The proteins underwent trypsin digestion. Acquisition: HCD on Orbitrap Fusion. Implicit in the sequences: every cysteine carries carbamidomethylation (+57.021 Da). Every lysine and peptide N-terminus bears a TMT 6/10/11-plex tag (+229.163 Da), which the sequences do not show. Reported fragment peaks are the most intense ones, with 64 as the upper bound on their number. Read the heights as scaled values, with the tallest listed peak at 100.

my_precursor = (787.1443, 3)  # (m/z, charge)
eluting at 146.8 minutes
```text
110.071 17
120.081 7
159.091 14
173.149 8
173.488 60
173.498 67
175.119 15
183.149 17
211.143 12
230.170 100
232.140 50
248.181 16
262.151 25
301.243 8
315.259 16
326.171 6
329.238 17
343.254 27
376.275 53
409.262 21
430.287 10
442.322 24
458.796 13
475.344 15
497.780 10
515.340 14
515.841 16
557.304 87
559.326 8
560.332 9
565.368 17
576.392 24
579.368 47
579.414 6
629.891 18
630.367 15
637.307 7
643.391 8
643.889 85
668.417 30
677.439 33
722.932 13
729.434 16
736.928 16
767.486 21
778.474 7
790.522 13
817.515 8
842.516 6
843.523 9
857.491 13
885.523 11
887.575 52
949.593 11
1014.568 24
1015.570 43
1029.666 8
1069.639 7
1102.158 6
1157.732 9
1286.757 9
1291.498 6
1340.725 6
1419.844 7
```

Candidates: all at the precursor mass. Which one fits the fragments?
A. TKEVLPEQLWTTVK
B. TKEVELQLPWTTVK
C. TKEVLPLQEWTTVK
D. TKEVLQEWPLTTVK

Pick D, TKEVLQEWPLTTVK. Matched ions (b and y): 9 for A, 9 for B, 9 for C and 15 for D.

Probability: 99%
Fragment matches: [(376.275, "y1"), (475.344, "y2"), (576.392, "y3"), (677.439, "y4"), (790.522, "y5"), (887.575, "y6"), (817.515, "b3"), (409.262, "b3^2"), (458.796, "b4^2"), (1029.666, "b5"), (515.340, "b5^2"), (1157.732, "b6"), (579.368, "b6^2"), (643.889, "b7^2"), (736.928, "b8^2"), (159.091, "Imm-W"), (230.170, "cleaved tag"), (515.841, "b5^2 iso1")]
Likely co-fragmented peptide: LSEAVLGDPLDGR (2+), giving y1 175.119, y2 232.140, b2 430.287, y5 557.304, b3 559.326, b4 630.367, b5 729.434, b6 842.516, b8 1014.568